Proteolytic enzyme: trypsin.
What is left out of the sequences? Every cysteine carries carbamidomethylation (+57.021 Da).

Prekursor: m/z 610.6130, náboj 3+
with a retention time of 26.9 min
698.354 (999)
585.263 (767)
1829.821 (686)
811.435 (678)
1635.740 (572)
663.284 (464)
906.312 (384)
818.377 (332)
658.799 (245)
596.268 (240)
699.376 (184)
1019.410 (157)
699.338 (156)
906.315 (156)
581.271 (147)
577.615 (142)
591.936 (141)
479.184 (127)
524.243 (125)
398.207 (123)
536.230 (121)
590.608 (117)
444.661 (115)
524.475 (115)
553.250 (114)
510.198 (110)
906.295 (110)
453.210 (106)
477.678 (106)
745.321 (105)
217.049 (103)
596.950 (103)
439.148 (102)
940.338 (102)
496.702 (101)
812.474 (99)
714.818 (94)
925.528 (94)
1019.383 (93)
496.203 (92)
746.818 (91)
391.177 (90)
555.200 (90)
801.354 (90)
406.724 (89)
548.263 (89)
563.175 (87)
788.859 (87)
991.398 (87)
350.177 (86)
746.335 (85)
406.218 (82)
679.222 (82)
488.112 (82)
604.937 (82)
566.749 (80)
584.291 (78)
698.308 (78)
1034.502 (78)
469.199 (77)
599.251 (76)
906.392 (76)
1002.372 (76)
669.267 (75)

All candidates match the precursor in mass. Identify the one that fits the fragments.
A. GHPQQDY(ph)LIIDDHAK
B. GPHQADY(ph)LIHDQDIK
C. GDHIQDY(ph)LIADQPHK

It is A, GHPQQDY(ph)LIIDDHAK. Matched b and y ion counts: 12 for A, 0 for B and 0 for C.

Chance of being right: 99%
Fragment matches:
* 406.218 = y7 2+
* 444.661 = b7-H2O 2+
* 453.210 = y4-NH3
* 510.198 = b8 2+
* 548.263 = b5
* 566.749 = b9 2+
* 585.263 = y5
* 604.937 = precursor-NH3 3+
* 663.284 = b6
* 698.354 = y6
* 811.435 = y7
* 818.377 = y13 2+
* 906.315 = b7
* 1002.372 = b8-NH3
* 1019.410 = b8
* 1635.740 = y13
* 1829.821 = precursor